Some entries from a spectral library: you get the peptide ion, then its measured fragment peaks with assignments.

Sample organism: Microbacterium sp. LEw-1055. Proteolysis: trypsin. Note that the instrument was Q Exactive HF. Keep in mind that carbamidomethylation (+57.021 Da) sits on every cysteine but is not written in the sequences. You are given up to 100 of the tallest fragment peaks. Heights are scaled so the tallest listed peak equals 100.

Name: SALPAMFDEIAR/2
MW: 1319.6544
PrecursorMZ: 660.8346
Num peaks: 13
110.07 21
120.08 23 imm(F)
131.08 23 a2
141.10 93 int(PA-CO)
159.08 36 b2
169.10 100 int(PA)
173.13 27
175.12 87 y1
201.12 29
488.28 25 y4
881.42 39 y7
952.45 26 y8
1049.50 44 y9
Chance of being right: 99%

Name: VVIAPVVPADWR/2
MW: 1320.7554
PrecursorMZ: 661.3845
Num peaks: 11
120.08 34
129.10 26
157.13 22
171.15 92 a2
175.12 39 y1
197.13 30 int(PV)
199.14 88 b2
312.23 32 b3
361.20 100 y2
644.31 30 y5
939.50 68 y8
Chance of being right: 99%

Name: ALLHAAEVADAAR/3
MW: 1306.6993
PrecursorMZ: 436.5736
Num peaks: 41
102.06 20 imm(E)
104.05 9
110.07 75 imm(H)
114.07 7
115.09 17
120.08 8
129.10 32
130.09 8
141.06 7
143.12 9
155.12 20
157.08 7
157.13 41 a2
158.09 25 y1-NH3
159.08 19 int(AD-CO)
175.09 6
175.12 81 y1
183.11 7
187.07 19 int(AD)
200.14 19
203.12 5
209.10 19 int(HA)
213.68 10
223.16 7 int(LH-CO)
229.13 24 y2-NH3
246.16 21 y2
251.15 24 int(LH)
258.11 7 int(ADA)
262.13 6
317.19 100 y3
322.19 7 int(LHA)
393.22 6 int(LHAA)
407.27 8
409.19 10 int(HAAE)
432.22 84 y4
478.31 9 a5
503.26 75 y5
506.31 22 b5
577.34 19 b6
602.33 7 y6
706.39 34 b7
Chance of being right: 99%